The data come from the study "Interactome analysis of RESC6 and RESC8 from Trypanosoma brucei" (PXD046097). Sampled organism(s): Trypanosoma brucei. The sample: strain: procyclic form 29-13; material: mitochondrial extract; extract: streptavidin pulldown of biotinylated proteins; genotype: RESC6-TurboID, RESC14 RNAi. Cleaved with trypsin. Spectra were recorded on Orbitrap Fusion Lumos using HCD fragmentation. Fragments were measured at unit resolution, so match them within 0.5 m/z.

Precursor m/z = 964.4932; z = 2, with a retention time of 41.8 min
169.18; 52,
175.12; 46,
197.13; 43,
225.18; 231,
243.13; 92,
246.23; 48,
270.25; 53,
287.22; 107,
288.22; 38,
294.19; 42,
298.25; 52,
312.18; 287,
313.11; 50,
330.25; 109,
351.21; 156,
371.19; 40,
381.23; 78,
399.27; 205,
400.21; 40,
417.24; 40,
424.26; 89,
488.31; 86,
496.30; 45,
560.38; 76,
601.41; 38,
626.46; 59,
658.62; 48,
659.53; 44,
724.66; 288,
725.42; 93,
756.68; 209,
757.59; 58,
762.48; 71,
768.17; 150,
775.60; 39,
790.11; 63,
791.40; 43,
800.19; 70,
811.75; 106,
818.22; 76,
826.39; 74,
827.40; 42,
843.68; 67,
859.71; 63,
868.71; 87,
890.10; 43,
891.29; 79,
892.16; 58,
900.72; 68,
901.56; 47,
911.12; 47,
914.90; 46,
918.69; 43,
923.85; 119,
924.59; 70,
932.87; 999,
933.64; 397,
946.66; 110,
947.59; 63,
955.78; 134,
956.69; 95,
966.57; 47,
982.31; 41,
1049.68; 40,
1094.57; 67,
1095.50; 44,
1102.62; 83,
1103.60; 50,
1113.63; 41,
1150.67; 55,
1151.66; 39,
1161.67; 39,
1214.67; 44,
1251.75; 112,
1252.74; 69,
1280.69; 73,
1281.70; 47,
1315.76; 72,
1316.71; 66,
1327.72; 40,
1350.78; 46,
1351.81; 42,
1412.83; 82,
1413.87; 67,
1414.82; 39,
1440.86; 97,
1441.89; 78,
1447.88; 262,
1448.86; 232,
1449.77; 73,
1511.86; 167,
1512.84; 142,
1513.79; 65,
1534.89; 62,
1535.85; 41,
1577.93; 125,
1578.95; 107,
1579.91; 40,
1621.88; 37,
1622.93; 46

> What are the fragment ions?
  294.19 y2
  351.21 y3
  488.31 y4
  601.41 y5
  826.39 y7
  1113.63 y9
  1214.67 y10
  1315.76 y11
  1511.86 y13
  756.68 y13^2+
  243.13 b2
  330.25 b3
  417.24 b4
  946.66 b9
  1102.62 b10
  1327.72 b12
  1440.86 b13
  1577.93 b14
  225.18 b2-H2O
  312.18 b3-H2O
  399.27 b4-H2O
  496.30 b5-H2O
  1412.83 a13
  955.78 precursor-H2O^2+
  827.40 y7 iso1
  947.59 b9 iso1
  1103.60 b10 iso1
  1316.71 y11 iso1
  1441.89 b13 iso1
  1512.84 y13 iso1
  1578.95 b14 iso1

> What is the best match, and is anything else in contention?
  (+42.01)-SLSSPVTTMRPQLHGM(+15.99)K, probability 0.99

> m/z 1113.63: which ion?
Peak at m/z 1113.63, assigned y9: the last 9 residues (MRPQLHGMK), charge 1+.

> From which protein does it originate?
Acetyl-CoA carboxylase, putative (Tb08.10K10.720, Q57YR7), residues 2 to 18.

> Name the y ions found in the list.
y2, y3, y4, y5, y7, y9, y10, y11 and y13.